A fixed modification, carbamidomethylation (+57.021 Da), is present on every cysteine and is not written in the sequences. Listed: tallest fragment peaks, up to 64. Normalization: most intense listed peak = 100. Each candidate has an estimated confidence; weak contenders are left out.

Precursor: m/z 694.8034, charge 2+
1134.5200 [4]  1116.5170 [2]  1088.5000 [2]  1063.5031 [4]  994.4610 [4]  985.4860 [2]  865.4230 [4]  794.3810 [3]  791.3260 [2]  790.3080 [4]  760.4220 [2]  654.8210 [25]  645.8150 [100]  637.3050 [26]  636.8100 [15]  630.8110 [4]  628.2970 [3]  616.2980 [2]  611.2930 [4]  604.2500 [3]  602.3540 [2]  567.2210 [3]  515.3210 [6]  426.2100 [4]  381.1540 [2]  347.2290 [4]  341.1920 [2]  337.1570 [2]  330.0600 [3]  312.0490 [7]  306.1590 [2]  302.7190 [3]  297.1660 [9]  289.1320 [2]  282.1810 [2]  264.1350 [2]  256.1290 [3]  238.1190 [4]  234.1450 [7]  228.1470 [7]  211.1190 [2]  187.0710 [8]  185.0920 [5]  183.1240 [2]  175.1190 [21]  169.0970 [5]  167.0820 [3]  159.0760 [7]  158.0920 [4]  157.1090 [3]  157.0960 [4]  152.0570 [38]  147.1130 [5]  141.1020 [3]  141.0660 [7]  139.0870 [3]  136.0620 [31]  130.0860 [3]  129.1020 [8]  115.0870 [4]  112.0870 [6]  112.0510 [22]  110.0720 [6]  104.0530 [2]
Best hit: RAS[Phospho]EANISSSMR (prob. 0.99)
PTMs: phosphorylation on S3
Formula: C50H90N19O23PS
Monoisotopic mass: 1387.5915 Da
Matched intensity: 37%
Protein: HTH CENPB-type domain-containing protein (NCU00392, Q7RYR8)
Protein positions: 276-287
Organism: Neurospora crassa
Neutral mass: 1387.592 Da
Ion assignments: immonium M 104.0530; immonium R-NH3 112.0870; y1-H2O 157.1090; y1-NH3 158.0920; y1 175.1190; b2-NH3 211.1190; b2 228.1470; y2-NH3 289.1320; b3-H3PO4 297.1660; y2 306.1590; b4-H3PO4 426.2100; b6-H3PO4 611.2930; precursor-H3PO4++ 645.8150; y7 794.3810; y8 865.4230; y9 994.4610; b11-H3PO4 1116.5170; y11-H3PO4 1134.5200

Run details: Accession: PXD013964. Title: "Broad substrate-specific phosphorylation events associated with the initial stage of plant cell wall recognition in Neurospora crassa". Origin (species): Neurospora crassa. The sample: strain: FGSC 2489; genotype: wild type; medium: Vogel's salts, pre-grown on 2% sucrose; treatment: cellobiose; dose: 0.5%; time: 2 minute; extract: IMAC phosphopeptide enrichment. The protease used was trypsin. Note that the instrument was Q Exactive.